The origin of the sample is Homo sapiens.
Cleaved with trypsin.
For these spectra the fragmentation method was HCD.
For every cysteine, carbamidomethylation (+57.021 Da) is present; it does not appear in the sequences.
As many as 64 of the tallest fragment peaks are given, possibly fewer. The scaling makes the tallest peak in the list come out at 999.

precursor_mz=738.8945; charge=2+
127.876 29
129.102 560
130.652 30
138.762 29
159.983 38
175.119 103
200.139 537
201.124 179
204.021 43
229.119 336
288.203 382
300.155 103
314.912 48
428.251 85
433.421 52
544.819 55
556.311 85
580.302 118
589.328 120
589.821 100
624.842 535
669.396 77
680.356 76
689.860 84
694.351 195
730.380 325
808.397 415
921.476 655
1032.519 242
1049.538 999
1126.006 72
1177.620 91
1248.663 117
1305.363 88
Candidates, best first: {"N[Deamidated]IAKQLNNYEIR": "45%", "N[Deamidated]AIKQLNNYEIR": "30%"}
The order of two neighbouring residues is in doubt.
Measured neutral mass: 1475.774 Da
Fragment annotation (top candidate): 175.12 -> y1, 288.20 -> y2, 580.30 -> y4, 694.35 -> y5, 808.40 -> y6, 921.48 -> y7, 1049.54 -> y8, 1177.62 -> y9, 589.33 -> y9 2+, 1248.66 -> y10, 624.84 -> y10 2+, 229.12 -> b2, 300.16 -> b3, 428.25 -> b4, 556.31 -> b5, 669.40 -> b6, 1032.52 -> y8-NH3, 201.12 -> a2, 730.38 -> prec-NH3 2+, 200.14 -> int(AK)